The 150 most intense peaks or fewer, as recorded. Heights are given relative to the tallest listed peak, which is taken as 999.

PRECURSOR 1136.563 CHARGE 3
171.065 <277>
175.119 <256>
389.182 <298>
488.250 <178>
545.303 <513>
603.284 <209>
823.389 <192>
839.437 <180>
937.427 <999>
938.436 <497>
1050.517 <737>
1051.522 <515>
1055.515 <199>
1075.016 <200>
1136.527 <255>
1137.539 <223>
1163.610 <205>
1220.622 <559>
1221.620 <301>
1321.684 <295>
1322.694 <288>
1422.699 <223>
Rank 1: AVSATSVYFESLPYQVDQTTGIINYDQLER
Conf.: 90%
Elemental formula: C152H231N37O52
Backbone bonds with an ion: 10 of 29
Observed mass: 3406.667 Da
Order taken from the database: A1-E10, S11-Q18, Y25-D26, Q27-E29
Assignments: y1 (175.119); y4 (545.303); y6 (823.389); y7 (937.427); y8 (1050.517); y9 (1163.610); y10 (1220.622); y11 (1321.684); y12 (1422.699); b10 (1055.515); internal-PYQ (389.182); internal-PYQV (488.250); y7 isotope (938.436); y8 isotope (1051.522); y10 isotope (1221.620); y11 isotope (1322.694)

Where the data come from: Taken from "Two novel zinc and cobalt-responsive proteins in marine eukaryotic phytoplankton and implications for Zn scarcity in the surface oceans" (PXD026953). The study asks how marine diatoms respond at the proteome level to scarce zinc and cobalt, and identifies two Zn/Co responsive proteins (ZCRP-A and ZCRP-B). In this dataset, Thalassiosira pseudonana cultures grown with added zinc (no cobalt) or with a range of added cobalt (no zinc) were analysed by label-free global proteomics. Protein digestion was performed with trypsin. The experiment used Q Exactive as its mass spectrometer.